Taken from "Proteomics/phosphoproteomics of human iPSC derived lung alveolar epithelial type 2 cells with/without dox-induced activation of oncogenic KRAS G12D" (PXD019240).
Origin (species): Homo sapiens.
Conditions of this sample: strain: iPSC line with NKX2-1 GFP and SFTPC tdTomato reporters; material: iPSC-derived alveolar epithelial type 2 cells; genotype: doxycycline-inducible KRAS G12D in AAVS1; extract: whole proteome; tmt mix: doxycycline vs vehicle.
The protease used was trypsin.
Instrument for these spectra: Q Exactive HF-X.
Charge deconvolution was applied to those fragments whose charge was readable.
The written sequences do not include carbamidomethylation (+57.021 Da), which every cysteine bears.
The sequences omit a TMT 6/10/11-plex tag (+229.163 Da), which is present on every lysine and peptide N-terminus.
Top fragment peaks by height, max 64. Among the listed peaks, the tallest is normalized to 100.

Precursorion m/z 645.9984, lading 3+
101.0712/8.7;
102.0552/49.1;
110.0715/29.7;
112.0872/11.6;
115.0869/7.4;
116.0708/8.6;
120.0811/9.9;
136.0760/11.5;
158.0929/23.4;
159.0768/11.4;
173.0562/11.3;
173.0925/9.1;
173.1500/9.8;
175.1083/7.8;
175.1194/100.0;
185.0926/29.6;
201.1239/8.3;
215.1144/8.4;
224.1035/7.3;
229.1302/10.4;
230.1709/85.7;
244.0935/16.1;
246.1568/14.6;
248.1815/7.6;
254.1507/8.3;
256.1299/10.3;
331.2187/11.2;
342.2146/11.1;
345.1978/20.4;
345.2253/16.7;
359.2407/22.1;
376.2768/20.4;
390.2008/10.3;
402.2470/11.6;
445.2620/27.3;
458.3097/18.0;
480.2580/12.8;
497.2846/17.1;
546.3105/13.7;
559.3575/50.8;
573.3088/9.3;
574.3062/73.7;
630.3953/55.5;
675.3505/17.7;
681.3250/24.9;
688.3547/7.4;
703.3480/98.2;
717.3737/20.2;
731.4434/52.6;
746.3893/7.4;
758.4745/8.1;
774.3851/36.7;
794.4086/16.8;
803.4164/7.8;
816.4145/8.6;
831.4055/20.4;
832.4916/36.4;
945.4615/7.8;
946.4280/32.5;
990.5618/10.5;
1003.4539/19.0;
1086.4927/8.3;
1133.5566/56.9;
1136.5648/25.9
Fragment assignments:
175.1194 y(1)+
703.3480 b(4)+
230.1709 cleaved tag
574.3062 b(3)+
630.3953 y(6)+
731.4434 y(7)+
559.3575 y(5)+
102.0552 imm. E
774.3851 b(5)+
832.4916 y(8)+
946.4280 b(7)+
445.2620 b(2)+
158.0929 y(1)-NH3+
359.2407 y(3)+
831.4055 b(6)+
1003.4539 b(8)+
458.3097 y(4)+
675.3505 a(4)+
244.0935 int(NE)
246.1568 y(2)+
546.3105 a(3)+
112.0872 imm. R-NH3
159.0768 int(GT)
173.0562 int(GD)
331.2187 b(1)+
342.2146 y(3)-NH3+
990.5618 y(10)+
229.1302 y(2)-NH3+
173.0925 int(TA)
201.1239 int(TV)
1086.4927 b(9)-H2O+
803.4164 a(6)+
746.3893 a(5)+
Peptide: TNEEAGDGTTTATVLAR, probability 99%
Mods: only the fixed ones | Elemental formula: C76[13C]4H135N22[15N]O32 | Theoretical neutral mass: 1934.9748 Da | Neutral mass: 1934.973 Da | Peptide ends: one end was not made by the enzyme